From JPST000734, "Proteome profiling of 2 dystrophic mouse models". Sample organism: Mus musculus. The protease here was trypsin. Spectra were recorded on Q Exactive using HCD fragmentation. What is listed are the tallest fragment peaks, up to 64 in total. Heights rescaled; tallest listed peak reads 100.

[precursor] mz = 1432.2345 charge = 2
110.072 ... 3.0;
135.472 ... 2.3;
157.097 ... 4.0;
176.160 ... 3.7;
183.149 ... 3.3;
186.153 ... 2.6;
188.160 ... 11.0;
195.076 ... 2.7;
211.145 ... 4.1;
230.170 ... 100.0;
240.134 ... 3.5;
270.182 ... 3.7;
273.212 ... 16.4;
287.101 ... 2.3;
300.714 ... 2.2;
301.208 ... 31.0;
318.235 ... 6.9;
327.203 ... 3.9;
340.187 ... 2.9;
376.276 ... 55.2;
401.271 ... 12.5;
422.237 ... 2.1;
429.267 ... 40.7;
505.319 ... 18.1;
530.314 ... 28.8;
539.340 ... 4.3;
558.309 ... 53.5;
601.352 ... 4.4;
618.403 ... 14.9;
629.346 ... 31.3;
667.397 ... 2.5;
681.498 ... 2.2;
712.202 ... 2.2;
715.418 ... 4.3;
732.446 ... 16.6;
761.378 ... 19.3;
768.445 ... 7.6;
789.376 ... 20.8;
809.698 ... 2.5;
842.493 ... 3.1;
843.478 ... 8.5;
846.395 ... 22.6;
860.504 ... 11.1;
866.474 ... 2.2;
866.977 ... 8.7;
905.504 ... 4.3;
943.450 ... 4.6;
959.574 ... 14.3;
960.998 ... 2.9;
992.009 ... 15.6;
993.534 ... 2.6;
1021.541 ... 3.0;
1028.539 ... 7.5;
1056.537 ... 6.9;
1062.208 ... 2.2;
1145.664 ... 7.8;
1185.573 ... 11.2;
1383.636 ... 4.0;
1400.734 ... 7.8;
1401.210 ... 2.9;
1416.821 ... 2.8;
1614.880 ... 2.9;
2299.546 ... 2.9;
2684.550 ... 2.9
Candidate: [+229.1629]-AQEAC[+57.0215]GPLEM[+15.9949]DSALSVVQNLEK[+229.1629] 0.99
Formula: C115[13C]8H205N29[15N]2O42S2
Calculated monoisotopic mass: 2862.4509 Da
Precursor error: +1.2 ppm
Cleavages seen: 17 of 21
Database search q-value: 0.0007
Source protein: Talin-1 (Tln1, P26039)
Protein positions: 1041-1062
Precursor neutral mass: 2862.454 Da
What each peak is: internal-PL-CO = 183.149 | internal-PL = 211.145 | cleaved tag = 230.170 | a1+ = 273.212 | b1+ = 301.208 | internal-VVQ = 327.203 | internal-PLE = 340.187 | y1+ = 376.276 | a2+ = 401.271 | b2+ = 429.267 | y2+ = 505.319 | a3+ = 530.314 | b3+ = 558.309 | a4+ = 601.352 | y3+ = 618.403 | b4+ = 629.346 | y4-NH3+ = 715.418 | y4+ = 732.446 | a5+ = 761.378 | b5+ = 789.376 | y5-H2O+ = 842.493 | y5-NH3+ = 843.478 | b6+ = 846.395 | y5+ = 860.504 | b7+ = 943.450 | y6+ = 959.574 | a8+ = 1028.539 | b8+ = 1056.537 | y8+ = 1145.664 | b9+ = 1185.573 | b11-CH4SO+ = 1383.636 | y11+ = 1416.821 | y13-CH4SO+ = 1614.880